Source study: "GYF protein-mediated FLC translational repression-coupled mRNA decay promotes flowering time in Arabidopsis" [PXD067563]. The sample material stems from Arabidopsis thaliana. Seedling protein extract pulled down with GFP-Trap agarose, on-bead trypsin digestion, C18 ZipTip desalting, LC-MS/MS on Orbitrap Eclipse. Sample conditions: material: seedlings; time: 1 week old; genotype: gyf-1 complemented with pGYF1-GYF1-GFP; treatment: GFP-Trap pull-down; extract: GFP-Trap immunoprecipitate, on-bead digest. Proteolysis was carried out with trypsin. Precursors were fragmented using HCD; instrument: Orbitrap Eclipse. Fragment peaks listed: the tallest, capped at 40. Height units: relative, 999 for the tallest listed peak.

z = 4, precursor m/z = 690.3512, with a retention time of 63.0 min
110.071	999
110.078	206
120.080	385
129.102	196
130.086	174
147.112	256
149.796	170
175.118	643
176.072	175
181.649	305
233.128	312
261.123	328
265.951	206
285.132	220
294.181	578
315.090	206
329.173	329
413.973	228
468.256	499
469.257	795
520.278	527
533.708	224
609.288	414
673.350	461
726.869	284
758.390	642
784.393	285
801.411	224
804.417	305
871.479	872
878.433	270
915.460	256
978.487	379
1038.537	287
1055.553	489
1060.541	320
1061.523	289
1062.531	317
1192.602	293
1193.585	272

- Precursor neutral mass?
  Take the m/z, subtract 1.00728, multiply what remains by 4, and you get 2757.376 Da.

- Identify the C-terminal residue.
  K, lysine.

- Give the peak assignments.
  immonium H (110.071); b7 (871.479); b6 (758.390); y2 (294.181); y4 (520.278); b9 (1055.553); immonium F (120.080); y5(2+) (329.173); int PY (261.123); y9 (1060.541); int PY-CO (233.128); y6 (804.417); b10 (1192.602); b9-NH3 (1038.537); b12(2+) (726.869); b15(2+) (878.433); y1 (147.112); int FH (285.132); y1-H2O (129.102); y1-NH3 (130.086)

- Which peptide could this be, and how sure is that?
  RMEIVELPSHPYFVGAQFHPEFK - 0.99